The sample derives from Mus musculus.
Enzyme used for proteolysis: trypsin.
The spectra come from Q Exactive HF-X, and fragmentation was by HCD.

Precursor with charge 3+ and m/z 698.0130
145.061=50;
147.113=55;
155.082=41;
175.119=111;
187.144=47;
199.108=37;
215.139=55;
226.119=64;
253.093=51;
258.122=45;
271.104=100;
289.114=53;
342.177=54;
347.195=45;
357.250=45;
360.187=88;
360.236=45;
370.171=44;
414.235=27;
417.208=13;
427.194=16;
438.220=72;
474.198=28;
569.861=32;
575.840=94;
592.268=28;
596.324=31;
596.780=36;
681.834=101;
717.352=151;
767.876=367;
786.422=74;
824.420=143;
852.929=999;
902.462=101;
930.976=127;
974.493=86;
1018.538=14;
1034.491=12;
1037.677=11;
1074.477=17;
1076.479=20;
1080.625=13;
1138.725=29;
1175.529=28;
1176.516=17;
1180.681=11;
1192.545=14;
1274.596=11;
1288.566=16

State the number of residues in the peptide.
Number of residues: 21.

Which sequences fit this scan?
GSSGVGLTAAVTTDQETGERR (99%)

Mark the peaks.
175.119 y1; 438.220 y7^2; 1192.545 y10; 596.780 y10^2; 681.834 y12^2; 717.352 y13^2; 767.876 y14^2; 824.420 y15^2; 852.929 y16^2; 902.462 y17^2; 930.976 y18^2; 974.493 y19^2; 145.061 b2; 289.114 b4; 1074.477 y9-NH3; 1175.529 y10-NH3; 1274.596 y11-NH3; 271.104 b4-H2O; 370.171 b5-H2O; 427.194 b6-H2O; 187.144 int(LT-CO); 215.139 int(LT)

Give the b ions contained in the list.
b2 and b4.

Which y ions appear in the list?
y1, y7, y10, y12, y13, y14, y15, y16, y17, y18 and y19.